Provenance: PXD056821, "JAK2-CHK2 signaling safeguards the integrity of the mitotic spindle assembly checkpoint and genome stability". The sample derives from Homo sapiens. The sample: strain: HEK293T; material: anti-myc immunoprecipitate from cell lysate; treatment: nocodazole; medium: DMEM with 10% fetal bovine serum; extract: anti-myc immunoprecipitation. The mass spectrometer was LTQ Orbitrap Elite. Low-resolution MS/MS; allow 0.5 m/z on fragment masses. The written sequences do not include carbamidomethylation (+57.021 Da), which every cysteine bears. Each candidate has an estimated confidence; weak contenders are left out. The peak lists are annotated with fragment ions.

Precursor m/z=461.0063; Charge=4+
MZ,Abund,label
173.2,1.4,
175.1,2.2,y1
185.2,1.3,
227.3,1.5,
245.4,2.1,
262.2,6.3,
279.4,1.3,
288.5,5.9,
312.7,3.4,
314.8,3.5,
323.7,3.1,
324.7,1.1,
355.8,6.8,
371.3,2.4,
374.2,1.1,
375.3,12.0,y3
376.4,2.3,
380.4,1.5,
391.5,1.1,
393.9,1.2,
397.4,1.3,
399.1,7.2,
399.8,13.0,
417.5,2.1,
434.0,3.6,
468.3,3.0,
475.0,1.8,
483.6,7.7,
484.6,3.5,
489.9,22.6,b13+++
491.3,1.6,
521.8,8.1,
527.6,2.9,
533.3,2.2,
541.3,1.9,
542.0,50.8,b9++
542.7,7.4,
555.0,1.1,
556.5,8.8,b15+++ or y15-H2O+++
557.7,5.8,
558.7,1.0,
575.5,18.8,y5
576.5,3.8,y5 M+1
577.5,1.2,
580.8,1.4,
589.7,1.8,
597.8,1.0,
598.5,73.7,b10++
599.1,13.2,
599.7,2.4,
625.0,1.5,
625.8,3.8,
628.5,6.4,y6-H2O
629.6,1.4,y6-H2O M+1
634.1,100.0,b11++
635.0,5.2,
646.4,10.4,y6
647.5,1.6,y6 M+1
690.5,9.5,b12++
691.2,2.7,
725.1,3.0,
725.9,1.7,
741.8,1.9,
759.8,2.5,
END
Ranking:
  RRPLNNN[+0.9840]SEIALSLSR, 0.40
  RRPLNN[+0.9840]NSEIALSLSR, 0.30
  RRPLN[+0.9840]NNSEIALSLSR, 0.25
Protein match: Serine/threonine-protein kinase Chk2 (CHEK2, O96017); Protein positions: 180-195